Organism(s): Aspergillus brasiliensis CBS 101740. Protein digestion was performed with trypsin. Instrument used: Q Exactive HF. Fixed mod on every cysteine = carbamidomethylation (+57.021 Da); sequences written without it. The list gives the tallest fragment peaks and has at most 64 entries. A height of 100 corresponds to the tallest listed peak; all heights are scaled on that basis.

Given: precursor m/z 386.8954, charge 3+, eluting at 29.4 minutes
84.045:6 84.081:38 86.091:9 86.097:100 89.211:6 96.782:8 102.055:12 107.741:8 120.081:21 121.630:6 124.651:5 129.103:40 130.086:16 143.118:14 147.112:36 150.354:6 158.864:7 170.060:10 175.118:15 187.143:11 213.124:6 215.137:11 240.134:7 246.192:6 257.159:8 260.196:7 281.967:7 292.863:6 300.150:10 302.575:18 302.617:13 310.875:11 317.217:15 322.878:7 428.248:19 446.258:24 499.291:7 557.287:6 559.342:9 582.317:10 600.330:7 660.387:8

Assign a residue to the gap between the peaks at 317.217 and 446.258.
The step is 129.041; glutamate (E) has residue mass 129.043 and matches it.

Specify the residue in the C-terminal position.
Lysine, symbol K.

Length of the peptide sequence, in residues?
Peptide length = 10 residues.

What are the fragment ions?
ion	m/z
immonium E-H2O	84.045
immonium K-NH3	84.081
immonium L/I	86.097
immonium E	102.055
y1-H2O	129.103
y1-NH3	130.086
y1	147.112
int. LT-CO	187.143
int. LT	215.137
b2-NH3	240.134
b2	257.159
y2	260.196
y3	317.217
y4-H2O	428.248
y4	446.258
y5	559.342
b5-H2O	582.317
b5	600.330
y6	660.387

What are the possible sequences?
1. KQELTLEGIK (99%)